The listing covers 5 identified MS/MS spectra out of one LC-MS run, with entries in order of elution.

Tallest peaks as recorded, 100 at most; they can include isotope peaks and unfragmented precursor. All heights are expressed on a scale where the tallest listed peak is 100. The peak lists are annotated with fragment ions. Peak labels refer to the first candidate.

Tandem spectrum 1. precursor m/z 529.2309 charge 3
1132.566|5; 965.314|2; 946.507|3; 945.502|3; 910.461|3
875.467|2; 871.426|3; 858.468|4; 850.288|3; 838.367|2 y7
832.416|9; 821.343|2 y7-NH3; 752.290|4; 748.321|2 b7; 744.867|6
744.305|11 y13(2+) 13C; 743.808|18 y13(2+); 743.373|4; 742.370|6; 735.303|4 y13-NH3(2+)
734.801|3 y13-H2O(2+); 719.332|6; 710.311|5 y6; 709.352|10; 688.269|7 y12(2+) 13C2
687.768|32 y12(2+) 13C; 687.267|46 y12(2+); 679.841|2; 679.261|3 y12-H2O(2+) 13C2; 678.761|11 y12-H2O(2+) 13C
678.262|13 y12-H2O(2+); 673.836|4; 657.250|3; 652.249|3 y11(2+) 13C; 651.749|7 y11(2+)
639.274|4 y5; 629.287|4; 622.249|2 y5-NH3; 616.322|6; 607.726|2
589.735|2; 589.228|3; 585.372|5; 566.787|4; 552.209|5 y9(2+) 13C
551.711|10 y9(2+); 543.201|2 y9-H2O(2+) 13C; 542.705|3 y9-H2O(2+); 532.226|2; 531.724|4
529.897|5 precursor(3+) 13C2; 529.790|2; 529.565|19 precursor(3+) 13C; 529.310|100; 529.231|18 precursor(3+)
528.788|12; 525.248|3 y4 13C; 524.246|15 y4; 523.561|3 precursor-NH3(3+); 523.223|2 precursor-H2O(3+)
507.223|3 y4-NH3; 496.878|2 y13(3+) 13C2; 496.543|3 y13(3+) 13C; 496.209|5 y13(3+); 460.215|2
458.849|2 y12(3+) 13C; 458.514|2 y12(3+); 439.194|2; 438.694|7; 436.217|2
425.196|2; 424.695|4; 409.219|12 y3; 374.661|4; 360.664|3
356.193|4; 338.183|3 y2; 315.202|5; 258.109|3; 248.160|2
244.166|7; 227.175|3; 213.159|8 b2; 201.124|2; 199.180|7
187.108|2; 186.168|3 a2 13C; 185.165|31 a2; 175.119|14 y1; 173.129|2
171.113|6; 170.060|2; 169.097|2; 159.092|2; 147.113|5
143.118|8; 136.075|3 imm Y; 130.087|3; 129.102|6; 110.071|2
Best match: VIAAEPEQADDAYR with a calcium ion in place of two protons (+37.947 Da); the site is not settled - 0.90
Taxon: Paracoccus denitrificans
Precursor neutral mass: 1584.671 Da

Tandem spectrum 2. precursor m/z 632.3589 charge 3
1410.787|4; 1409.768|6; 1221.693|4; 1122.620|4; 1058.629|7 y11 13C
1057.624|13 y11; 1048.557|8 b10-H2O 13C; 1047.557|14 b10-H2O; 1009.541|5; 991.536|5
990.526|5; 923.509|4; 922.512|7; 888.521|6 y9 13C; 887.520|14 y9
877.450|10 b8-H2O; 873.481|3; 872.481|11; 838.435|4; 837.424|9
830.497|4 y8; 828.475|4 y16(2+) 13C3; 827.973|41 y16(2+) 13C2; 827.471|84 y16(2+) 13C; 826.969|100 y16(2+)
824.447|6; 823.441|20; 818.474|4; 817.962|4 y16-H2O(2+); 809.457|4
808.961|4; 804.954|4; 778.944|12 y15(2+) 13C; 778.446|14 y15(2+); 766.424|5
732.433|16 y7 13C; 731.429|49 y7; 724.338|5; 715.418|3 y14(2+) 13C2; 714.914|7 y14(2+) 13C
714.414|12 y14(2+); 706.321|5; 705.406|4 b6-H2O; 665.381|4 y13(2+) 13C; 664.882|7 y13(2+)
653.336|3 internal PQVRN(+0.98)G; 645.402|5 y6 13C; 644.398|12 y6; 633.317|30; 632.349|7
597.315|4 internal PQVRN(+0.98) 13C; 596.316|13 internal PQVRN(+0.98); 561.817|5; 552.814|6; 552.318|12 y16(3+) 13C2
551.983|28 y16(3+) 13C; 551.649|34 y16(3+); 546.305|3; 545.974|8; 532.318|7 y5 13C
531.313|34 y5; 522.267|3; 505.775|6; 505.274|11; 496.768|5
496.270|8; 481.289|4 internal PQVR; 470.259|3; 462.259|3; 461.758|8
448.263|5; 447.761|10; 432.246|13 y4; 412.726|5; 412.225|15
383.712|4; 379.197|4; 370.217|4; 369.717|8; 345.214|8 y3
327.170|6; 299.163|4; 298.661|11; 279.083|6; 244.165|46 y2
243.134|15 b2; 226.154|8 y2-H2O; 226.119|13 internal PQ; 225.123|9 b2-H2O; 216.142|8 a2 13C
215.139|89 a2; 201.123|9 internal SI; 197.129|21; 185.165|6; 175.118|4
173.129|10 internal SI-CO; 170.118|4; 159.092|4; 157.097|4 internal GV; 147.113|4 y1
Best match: ELPQVRN(+0.98)GLGVSIVSTPK - 0.98
Taxon: Paracoccus denitrificans
Precursor neutral mass: 1894.055 Da
Stretches of unproven order: E1-L2, R6-N7, G8-L9

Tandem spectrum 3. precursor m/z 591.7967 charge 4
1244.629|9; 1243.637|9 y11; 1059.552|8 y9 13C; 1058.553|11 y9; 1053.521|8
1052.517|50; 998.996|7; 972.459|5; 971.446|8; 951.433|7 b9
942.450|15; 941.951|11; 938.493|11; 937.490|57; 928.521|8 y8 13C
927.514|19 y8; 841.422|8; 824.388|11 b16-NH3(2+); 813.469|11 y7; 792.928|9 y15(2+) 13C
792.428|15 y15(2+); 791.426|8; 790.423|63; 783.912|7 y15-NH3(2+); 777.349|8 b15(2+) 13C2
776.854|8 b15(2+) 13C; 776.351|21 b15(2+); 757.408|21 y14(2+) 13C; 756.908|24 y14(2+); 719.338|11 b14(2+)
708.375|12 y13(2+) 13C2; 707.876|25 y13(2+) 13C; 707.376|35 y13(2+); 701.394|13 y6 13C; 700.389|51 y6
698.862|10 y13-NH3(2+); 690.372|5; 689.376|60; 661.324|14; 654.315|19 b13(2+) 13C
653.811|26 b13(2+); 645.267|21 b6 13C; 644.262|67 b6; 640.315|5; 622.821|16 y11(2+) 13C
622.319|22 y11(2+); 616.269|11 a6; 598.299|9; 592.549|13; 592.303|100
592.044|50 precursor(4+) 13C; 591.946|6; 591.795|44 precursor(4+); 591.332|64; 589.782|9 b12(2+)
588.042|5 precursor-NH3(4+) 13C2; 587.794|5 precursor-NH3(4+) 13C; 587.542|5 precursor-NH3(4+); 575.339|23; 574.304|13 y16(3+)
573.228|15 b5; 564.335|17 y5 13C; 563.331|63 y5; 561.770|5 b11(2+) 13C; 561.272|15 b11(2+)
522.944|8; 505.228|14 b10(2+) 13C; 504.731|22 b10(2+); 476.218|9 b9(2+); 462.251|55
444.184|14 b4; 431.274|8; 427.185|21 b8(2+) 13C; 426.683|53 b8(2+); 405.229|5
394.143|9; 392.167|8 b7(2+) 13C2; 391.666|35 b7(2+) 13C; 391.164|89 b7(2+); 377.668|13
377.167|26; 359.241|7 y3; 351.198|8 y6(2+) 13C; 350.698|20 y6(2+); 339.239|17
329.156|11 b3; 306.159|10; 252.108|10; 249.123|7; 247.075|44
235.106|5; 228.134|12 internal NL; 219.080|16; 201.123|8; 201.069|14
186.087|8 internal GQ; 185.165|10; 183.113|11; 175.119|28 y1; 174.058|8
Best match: RGN(+0.98)DEAHAVGLGQMNLHGFLAR - 0.98
Taxon: Paracoccus denitrificans
Precursor neutral mass: 2363.158 Da
Stretches of unproven order: R1-N3, G18-F19, L20-A21

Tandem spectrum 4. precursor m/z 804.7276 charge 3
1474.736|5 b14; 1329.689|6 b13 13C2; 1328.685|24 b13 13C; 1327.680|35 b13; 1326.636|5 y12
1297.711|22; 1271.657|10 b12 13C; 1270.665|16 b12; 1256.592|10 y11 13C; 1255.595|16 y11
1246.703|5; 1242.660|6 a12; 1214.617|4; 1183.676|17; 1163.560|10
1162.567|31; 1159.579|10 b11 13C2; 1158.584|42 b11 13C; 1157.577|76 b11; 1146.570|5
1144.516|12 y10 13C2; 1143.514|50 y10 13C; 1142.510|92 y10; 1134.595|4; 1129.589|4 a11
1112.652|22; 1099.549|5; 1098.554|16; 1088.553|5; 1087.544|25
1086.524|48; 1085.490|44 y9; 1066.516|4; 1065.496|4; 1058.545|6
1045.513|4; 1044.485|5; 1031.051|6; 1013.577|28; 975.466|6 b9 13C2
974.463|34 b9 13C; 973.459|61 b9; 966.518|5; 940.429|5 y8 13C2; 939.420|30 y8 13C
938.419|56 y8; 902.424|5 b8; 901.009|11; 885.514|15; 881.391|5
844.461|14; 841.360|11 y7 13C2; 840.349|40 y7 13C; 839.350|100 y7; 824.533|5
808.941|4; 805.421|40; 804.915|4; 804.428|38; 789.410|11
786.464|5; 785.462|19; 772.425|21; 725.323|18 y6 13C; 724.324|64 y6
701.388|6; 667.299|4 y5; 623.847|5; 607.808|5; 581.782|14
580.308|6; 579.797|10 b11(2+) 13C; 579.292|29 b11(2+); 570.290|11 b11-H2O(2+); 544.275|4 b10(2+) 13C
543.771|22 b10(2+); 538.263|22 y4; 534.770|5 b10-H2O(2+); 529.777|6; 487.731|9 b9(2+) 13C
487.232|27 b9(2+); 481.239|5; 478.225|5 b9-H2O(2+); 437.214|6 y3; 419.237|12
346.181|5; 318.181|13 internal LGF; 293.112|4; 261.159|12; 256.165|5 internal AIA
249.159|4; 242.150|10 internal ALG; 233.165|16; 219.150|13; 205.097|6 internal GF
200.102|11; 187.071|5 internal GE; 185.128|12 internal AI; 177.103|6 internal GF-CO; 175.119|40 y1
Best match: N(+0.98)GTTLREEAIALGFVDGETFDR - 0.90
Taxon: Paracoccus denitrificans
Precursor neutral mass: 2411.161 Da
Stretches of unproven order: N1-E8, F20-D21

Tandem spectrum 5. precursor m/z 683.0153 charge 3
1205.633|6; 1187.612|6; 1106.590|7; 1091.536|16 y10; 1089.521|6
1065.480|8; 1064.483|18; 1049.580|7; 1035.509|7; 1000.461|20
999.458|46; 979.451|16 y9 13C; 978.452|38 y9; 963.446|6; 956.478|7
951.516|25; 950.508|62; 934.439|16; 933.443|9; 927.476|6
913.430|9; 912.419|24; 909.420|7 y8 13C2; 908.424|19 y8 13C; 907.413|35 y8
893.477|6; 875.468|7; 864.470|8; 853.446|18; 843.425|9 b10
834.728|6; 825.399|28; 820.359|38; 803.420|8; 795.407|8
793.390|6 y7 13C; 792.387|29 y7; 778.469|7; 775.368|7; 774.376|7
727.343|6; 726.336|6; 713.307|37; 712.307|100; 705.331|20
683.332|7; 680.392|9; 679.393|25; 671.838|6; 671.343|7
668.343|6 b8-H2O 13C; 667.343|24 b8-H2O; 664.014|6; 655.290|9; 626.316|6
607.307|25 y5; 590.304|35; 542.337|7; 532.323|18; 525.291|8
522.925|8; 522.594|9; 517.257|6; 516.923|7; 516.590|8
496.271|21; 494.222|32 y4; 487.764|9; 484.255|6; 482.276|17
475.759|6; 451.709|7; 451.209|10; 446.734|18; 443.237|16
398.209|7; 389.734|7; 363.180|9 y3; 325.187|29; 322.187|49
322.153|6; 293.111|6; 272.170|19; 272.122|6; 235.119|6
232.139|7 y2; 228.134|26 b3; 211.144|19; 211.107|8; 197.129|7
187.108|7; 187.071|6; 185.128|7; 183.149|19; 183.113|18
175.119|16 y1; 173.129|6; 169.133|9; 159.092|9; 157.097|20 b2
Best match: GVAGDTLASALLAN(+0.98)GQLMMGR - 0.99
Taxon: Paracoccus denitrificans
Precursor neutral mass: 2046.024 Da
Stretches of unproven order: G1-V2, G4-A10, G15-Q16

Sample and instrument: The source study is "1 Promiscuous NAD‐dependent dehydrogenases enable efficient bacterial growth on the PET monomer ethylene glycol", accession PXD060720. Sampled organism(s): Paracoccus denitrificans SD1. Cell pellets lysed in detergent with heat and sonication, reduced (TCEP), alkylated (iodoacetamide), SP3 cleanup and tryptic digest, C18 desalting; nanoLC C18 reversed-phase, Orbitrap, data-independent acquisition. Digestion of the proteins employed trypsin. The measurements used Orbitrap Exploris 480 as the mass spectrometer and HCD for fragmentation.